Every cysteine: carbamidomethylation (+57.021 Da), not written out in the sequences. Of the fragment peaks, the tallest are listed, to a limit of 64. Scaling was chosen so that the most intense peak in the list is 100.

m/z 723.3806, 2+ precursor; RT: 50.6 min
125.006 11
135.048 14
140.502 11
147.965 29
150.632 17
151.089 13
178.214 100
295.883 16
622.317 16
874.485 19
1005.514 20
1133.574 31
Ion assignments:
- 622.32: y10-H2O++
- 874.49: y6+
- 1005.51: y7+
- 1133.57: y9+
Suggested sequence: ALQGAMEK(gg)LQSR [strong, 90%]
Modifications: a diglycine remnant of ubiquitin on K8
Theoretical neutral mass: 1444.7456 Da
Protein match: Golgin subfamily A member 2 (GOLGA2, Q08379)
Organism: Homo sapiens

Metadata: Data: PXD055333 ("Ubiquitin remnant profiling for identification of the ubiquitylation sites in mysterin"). Species: Homo sapiens. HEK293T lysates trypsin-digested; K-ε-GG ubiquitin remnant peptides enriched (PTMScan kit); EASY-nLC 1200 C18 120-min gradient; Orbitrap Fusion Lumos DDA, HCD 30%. Sample conditions: strain: HEK293T; material: cells; genotype: mysterin RING finger and ATPase mutant (H4014N/K2426A/K2775A) overexpression; extract: K-ε-GG ubiquitin remnant peptide enrichment. The protease used was trypsin. The peptide ions were fragmented by HCD; the mass spectrometer was Orbitrap Fusion Lumos.